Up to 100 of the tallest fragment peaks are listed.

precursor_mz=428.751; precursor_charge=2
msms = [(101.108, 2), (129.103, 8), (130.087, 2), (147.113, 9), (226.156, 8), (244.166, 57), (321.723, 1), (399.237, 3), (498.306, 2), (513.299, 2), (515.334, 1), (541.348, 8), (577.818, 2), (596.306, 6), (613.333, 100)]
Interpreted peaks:
| m/z | ion |
|---|---|
| 101.108 | immonium K |
| 129.103 | y1-H2O |
| 130.087 | y1-NH3 |
| 147.113 | y1 |
| 226.156 | y2-H2O |
| 244.166 | y2 |
| 399.237 | b3 |
| 498.306 | b4 |
| 596.306 | b5-NH3 |
| 613.333 | b5 |
Candidate sequences:
#1 RLEVDPK - almost certain
Mods: none
Elemental formula: C37H65N11O12
Calculated monoisotopic mass: 855.4814 Da
Bond coverage: 4 of 6
Protein match: Phosphoenolpyruvate synthase (DVU_1833, Q72B07)
Protein positions: 451-457
Precursor neutral mass: 855.487 Da
Stretches of unproven order: R1-E3

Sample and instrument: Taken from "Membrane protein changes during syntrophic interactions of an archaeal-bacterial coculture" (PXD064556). Organisms in this study: Nitratidesulfovibrio vulgaris str. Hildenborough and Methanococcus maripaludis S2. The sample: material: whole cells; medium: CCMA medium, anaerobic, 37 °C; time: stationary phase. The proteins had been digested by trypsin. The measurements used Orbitrap Exploris 480 as the mass spectrometer and HCD for fragmentation.